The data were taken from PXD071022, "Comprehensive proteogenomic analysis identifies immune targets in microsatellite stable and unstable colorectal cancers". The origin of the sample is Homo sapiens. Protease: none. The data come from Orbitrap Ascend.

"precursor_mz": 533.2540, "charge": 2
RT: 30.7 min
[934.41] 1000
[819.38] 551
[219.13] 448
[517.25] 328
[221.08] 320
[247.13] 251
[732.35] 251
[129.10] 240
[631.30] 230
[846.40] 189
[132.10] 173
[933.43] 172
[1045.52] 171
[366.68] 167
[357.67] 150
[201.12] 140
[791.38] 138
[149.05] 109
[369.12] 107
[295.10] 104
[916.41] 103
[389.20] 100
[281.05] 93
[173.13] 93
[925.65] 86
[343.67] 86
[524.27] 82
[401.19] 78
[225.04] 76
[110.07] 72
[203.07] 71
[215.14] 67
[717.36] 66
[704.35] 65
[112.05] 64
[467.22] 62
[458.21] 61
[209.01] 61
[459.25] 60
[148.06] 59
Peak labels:
y1 +L 132.10
y2 +D 247.13
b3 +RTM 389.20
b4 +Q 517.25
b5 +N 631.30
b6 +T 732.35
b6(2+) 366.68
b7 +S 819.38
b8 +D 934.41
b6-H2O(2+) 357.67
b7-H2O(2+) 401.19
a6 704.35
a7 791.38
internal-SD 203.07
Plausible peptides: {"RTMQNTSDL": "99%"}
Molecular formula: C41H72N14O17S; Calculated monoisotopic mass: 1064.4921 Da; Matched intensity: 53%; Backbone bonds with an ion: 6 of 8; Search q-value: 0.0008; Protein match: Junction plakoglobin (JUP, P14923); Residues: 191-199; Taxon: Homo sapiens; Observed mass: 1064.493 Da